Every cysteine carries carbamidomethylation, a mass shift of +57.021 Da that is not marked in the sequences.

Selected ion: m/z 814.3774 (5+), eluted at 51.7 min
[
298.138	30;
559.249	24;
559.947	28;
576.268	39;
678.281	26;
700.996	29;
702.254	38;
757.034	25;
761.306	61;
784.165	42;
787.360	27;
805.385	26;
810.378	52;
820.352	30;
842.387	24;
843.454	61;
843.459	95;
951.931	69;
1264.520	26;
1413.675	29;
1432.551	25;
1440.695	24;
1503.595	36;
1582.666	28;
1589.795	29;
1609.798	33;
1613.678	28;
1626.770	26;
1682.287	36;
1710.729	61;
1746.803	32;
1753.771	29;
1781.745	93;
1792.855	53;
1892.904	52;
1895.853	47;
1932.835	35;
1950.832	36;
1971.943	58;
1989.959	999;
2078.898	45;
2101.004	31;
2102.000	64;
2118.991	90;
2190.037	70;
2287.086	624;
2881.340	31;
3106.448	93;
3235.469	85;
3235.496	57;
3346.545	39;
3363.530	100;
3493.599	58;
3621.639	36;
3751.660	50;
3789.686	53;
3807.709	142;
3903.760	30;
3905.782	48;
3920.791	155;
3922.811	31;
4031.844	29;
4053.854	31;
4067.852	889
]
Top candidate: FLGEEEQEPEHQEGAAPAEPTDSEHLTEHPTLEGAQK
How sure: confident
Modifications: none | Formula: C173H259N47O67 | Calculated monoisotopic mass: 4066.8304 Da | Precursor error: +5.0 ppm | Cleavages seen: 18 of 36
Peak annotations: 843.459 = y(8), 1589.795 = y(14), 1892.904 = y(17), 1989.959 = y(18), 2118.991 = y(19), 2190.037 = y(20), 2287.086 = y(21), 1440.695 = y(27)++, 3106.448 = y(29), 3235.469 = y(30), 3363.530 = y(31), 1682.287 = y(31)++, 1746.803 = y(32)++, 3621.639 = y(33), 3807.709 = y(35), 3920.791 = y(36), 576.268 = b(5), 1582.666 = b(13), 820.352 = b(14)++, 1710.729 = b(15), 1781.745 = b(16), 2078.898 = b(19), 1971.943 = y(18)-H2O, 2101.004 = y(19)-H2O, 2102.000 = y(19)-NH3, 3346.545 = y(31)-NH3, 3789.686 = y(35)-H2O, 1895.853 = y(35)-NH3++, 1932.835 = b(18)-NH3, 3903.760 = b(36)-H2O, 1753.771 = a(16), 4067.852 = prec, 678.281 = int PEHQEG

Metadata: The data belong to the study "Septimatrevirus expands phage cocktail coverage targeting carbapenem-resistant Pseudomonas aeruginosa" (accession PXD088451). The proteins were cleaved with trypsin. The mass spectrometer was timsTOF HT.